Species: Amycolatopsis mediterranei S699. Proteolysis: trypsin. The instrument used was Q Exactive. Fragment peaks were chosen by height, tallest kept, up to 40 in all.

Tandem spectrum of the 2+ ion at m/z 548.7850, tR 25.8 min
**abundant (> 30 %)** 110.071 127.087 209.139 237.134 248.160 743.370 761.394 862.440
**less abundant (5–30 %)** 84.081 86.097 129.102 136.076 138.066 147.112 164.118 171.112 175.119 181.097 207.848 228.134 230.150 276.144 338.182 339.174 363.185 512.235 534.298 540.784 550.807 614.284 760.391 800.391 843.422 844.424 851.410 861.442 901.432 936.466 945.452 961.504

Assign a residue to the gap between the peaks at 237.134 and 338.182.
Here the gap is 101.048, a match for threonine (T) with its residue mass of 101.048.

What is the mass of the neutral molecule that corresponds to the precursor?
Subtract 1.00728 from the m/z and multiply the result by 2: 1095.555 Da.

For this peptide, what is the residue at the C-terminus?
K, that is, lysine.

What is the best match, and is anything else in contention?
{"HVTPEGLDTK": "firm"}

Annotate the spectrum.
84.081,imm(K-NH3)
86.097,imm(L/I)
110.071,imm(H)
129.102,y1-H2O
147.112,y1
209.139,a2
230.150,y2-H2O
237.134,b2
248.160,y2
338.182,b3
363.185,y3
512.235,int. PEGLD

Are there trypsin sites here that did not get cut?
No missed cleavages.

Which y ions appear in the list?
y1, y2 and y3.